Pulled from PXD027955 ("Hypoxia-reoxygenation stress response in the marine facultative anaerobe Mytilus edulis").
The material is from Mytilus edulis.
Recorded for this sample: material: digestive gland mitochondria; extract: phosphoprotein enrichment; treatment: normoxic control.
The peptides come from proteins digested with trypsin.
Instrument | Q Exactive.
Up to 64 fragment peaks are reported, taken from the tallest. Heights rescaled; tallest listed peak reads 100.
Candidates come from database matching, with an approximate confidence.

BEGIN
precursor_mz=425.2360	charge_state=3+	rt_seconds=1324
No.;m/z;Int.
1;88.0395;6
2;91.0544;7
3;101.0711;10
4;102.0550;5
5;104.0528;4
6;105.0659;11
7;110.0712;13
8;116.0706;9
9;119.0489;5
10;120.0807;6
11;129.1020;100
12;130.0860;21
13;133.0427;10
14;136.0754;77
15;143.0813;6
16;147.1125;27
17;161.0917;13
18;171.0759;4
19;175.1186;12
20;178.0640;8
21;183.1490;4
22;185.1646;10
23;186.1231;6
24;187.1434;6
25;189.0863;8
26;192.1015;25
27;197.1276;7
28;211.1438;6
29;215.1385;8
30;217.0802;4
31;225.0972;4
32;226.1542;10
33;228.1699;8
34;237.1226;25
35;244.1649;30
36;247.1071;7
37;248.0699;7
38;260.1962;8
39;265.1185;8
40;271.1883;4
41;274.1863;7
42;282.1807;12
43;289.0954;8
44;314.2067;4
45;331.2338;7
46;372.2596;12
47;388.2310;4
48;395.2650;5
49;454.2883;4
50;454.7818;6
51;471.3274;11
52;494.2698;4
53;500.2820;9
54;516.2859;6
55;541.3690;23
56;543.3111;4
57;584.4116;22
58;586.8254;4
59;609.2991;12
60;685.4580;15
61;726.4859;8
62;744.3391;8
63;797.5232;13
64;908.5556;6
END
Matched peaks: 101.0711 [Q immonium], 129.1020 [y1-H2O], 130.0860 [y1-NH3], 133.0427 [C(cam) immonium], 147.1125 [y1], 161.0917 [a2], 171.0759 [b2-H2O], 189.0863 [b2], 260.1962 [y2], 271.1883 [y5^2], 282.1807 [PLA internal], 314.2067 [y3-NH3], 331.2338 [y3], 395.2650 [PLAL internal], 454.7818 [y9-NH3^2], 541.3690 [y5], 543.3111 [y10^2], 586.8254 [y11^2], 726.4859 [y7], 797.5232 [y8], 908.5556 [y9-NH3]
Putative peptide: TSC[Carbamidomethyl]QAGKPLALK (99%)
Calculated monoisotopic mass: 1272.6860 Da | Intensity explained: 39% | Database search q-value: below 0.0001 | Organism: Mytilus edulis | Order taken from the database: C3-Q4, G6-K7, P8-L9